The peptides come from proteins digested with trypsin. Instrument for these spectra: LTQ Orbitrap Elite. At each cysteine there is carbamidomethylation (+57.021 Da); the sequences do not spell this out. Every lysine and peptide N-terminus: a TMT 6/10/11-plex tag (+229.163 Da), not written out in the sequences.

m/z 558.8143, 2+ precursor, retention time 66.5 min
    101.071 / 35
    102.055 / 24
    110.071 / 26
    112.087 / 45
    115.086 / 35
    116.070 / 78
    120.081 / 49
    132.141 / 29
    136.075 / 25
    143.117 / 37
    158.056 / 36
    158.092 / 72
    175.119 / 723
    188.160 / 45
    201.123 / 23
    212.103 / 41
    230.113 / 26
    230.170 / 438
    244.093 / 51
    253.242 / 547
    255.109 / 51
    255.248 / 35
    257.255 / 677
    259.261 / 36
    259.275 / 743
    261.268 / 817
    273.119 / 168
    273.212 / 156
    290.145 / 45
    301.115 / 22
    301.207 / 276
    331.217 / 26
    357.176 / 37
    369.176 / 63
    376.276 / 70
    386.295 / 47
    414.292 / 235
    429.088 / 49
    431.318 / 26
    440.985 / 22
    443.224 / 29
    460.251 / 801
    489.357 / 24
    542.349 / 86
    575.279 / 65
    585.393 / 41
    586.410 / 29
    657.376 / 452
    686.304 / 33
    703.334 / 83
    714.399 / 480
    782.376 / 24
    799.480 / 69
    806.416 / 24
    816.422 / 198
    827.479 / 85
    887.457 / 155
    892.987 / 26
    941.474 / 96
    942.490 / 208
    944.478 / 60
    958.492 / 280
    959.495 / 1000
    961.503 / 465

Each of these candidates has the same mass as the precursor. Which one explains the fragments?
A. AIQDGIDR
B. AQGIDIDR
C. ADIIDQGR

Option A, AIQDGIDR.

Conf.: 99%
Matched peaks: 101.071 Q immonium, 112.087 R-NH3 immonium, 158.092 y1-NH3, 175.119 y1, 230.170 whole tag, 273.119 y2-NH3, 273.212 a1, 290.145 y2, 301.115 internal-QDG, 301.207 b1, 357.176 internal-IQD, 386.295 a2, 414.292 b2, 443.224 y4-NH3, 460.251 y4, 542.349 b3, 575.279 y5, 657.376 b4, 686.304 y6-NH3, 703.334 y6, 714.399 b5, 816.422 y7, 827.479 b6